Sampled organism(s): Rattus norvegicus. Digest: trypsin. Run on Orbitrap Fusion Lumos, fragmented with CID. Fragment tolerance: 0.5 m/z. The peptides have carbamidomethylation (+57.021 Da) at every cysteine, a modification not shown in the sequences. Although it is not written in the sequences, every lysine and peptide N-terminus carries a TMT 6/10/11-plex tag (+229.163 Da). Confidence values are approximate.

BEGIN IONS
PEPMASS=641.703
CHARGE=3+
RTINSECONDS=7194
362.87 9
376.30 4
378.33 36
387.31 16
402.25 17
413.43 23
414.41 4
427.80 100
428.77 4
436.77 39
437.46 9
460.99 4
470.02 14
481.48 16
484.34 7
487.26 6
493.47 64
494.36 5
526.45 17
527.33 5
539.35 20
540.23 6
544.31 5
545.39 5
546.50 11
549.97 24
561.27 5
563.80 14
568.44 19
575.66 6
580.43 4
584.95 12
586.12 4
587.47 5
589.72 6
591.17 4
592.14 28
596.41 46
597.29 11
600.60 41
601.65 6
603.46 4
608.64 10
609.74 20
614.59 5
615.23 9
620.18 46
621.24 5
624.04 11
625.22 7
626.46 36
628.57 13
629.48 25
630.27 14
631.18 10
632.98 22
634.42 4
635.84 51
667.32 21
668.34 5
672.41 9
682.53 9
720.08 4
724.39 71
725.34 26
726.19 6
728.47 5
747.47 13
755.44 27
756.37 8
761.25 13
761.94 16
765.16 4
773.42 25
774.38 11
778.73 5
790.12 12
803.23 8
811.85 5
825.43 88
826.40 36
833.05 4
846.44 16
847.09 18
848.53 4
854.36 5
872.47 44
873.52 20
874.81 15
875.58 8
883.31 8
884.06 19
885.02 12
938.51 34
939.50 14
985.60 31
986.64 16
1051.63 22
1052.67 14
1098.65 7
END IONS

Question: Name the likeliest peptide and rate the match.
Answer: SVAGQTVLITGAGHGIGR, very strong, 99%

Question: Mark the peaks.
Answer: 362.87 -> y8(2+) | 402.25 -> y4 | 413.43 -> y9(2+) | 470.02 -> y10(2+) | 487.26 -> b3 | 526.45 -> y11(2+) | 539.35 -> y5 | 540.23 -> y5+i | 544.31 -> b4 | 549.97 -> b9(2+) | 596.41 -> y6 | 597.29 -> y6+i | 600.60 -> b10(2+) | 626.46 -> y13(2+) | 635.84 -> p-H2O(3+) | 667.32 -> y7 | 668.34 -> y7+i | 672.41 -> b5 | 724.39 -> y8 | 725.34 -> y8+i | 755.44 -> b6-H2O | 773.42 -> b6 | 774.38 -> b6+i | 790.12 -> b15(2+) | 825.43 -> y9 | 826.40 -> y9+i | 846.44 -> b16(2+) | 872.47 -> b7 | 873.52 -> b7+i | 938.51 -> y10 | 939.50 -> y10+i | 985.60 -> b8 | 986.64 -> b8+i | 1051.63 -> y11 | 1052.67 -> y11+i | 1098.65 -> b9